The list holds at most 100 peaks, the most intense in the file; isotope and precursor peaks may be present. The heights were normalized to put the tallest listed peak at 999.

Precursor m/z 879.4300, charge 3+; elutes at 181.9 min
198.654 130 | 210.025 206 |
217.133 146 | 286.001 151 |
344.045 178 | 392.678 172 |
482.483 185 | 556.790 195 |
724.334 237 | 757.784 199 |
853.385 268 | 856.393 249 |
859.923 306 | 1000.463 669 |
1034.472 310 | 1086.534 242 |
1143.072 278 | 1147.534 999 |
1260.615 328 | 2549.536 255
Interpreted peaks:
1000.463 y_8
1034.472 b_10
1260.615 y_10
Candidates, best first:
* AKC(cam)DAGANFVITQLFFEAETFEK 60%

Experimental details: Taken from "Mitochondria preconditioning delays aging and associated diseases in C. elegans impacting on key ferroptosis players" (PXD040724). Taxon: Caenorhabditis elegans. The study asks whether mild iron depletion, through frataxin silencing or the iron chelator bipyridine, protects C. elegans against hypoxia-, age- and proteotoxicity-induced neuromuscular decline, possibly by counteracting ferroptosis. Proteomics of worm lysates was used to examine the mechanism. The sample: material: whole worms; extract: tryptic digest of worm lysate. The proteins were cleaved with trypsin. Measured on Q Exactive.